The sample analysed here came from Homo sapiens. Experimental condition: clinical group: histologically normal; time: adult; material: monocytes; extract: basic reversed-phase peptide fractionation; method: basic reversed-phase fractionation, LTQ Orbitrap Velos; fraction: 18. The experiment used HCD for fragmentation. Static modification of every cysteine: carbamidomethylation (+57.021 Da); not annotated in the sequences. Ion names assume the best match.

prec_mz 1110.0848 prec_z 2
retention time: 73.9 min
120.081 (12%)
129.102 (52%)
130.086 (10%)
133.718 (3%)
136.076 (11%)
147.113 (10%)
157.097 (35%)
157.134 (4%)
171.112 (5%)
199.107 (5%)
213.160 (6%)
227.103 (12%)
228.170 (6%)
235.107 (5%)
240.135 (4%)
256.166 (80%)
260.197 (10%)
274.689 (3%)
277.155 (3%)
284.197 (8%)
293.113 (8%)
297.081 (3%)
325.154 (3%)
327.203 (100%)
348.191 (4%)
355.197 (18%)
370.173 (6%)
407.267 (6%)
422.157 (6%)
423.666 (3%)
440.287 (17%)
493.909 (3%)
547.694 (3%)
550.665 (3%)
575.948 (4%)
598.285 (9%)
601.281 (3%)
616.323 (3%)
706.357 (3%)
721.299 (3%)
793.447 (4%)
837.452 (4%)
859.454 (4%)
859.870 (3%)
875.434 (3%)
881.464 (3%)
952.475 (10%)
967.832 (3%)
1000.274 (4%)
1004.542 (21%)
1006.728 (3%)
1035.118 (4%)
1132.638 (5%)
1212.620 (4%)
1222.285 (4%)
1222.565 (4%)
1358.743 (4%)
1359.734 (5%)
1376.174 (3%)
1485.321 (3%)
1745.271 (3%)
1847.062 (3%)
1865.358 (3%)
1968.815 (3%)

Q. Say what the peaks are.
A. F immonium (120.081) | a1 (129.102) | y1-NH3 (130.086) | Y immonium (136.076) | y1 (147.113) | b1 (157.097) | internal VA (171.112) | internal EP-CO (199.107) | internal EP (227.103) | a2 (228.170) | b2 (256.166) | y2 (260.197) | internal LY (277.155) | internal VAL (284.197) | internal YE (293.113) | b3 (327.203) | internal ALY (348.191) | internal PEK (355.197) | internal PNSA (370.173) | y3 (407.267) | internal YEE (422.157) | b4 (440.287) | internal PNSALD (598.285) | y7 (793.447) | y9 (1004.542) | y10 (1132.638) | y12 (1358.743)

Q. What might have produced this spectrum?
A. [+43.0058]-LVALYEEPEKPNSALDFLK (very strong, 99%)

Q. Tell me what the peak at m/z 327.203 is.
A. m/z 327.203 is identified as b3, representing the first 3 residues (LVA), charge 1+.

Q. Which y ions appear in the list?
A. y1, y2, y3, y7, y9, y10 and y12.

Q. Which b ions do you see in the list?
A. b1, b2, b3 and b4.